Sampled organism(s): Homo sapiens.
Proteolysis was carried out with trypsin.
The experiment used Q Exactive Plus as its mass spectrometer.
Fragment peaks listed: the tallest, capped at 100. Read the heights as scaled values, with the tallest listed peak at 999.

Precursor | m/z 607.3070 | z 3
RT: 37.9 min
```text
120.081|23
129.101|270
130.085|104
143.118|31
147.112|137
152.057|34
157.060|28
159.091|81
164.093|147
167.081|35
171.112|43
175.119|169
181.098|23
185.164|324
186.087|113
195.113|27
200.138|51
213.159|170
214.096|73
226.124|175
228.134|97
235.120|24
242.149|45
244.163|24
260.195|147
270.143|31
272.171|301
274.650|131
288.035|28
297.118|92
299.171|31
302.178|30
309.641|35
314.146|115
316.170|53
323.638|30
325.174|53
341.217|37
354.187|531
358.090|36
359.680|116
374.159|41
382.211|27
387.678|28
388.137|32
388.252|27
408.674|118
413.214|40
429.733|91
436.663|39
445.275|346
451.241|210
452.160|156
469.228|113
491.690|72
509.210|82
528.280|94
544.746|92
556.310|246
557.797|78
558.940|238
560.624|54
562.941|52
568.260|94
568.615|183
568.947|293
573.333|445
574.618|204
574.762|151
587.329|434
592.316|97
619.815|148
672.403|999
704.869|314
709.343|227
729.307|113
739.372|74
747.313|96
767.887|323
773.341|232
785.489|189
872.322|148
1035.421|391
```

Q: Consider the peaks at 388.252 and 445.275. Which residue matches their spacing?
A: Gap of 57.023 observed, consistent with residue mass 57.021 for glycine (G).

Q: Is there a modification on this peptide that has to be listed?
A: Yes, record phosphorylation on S4.

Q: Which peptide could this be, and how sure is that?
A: ARGS[+79.9663]PPTSSNIVQGQIK (0.99)

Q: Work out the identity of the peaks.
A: 672.40 y6, 354.19 b4-H3PO4, 573.33 y5, 1035.42 b10, 445.28 y4, 185.16 IV-CO internal, 129.10 y1-H2O, 556.31 y5-NH3, 451.24 b5-H3PO4, 785.49 y7, 226.12 b5-H3PO4++, 213.16 IV internal, 452.16 b4, 574.76 b11++, 260.20 y2, 147.11 y1, 274.65 b6-H3PO4++, 408.67 b8-H2O++, 314.15 QGQ internal, 729.31 b7-H2O, 469.23 b10-H3PO4++, 186.09 QG internal, 130.09 y1-NH3, 228.13 NI internal, 747.31 b7, 509.21 b10-H2O++, 325.17 b7-H3PO4++, 200.14 NI-CO internal, 242.15 QI internal, 374.16 b7++, 413.21 VQGQ internal, 341.22 IVQ internal, 299.17 GQI internal, 323.64 b6++, 195.11 PP internal, 388.25 y3

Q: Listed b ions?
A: b4, b6, b7, b10 and b11.

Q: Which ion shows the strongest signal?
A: m/z 672.403 is assigned as y6, that is, the last 6 residues (VQGQIK), charge 1+.

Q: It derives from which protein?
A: WD repeat-containing protein 7 (WDR7, Q9Y4E6), residues 932 to 948.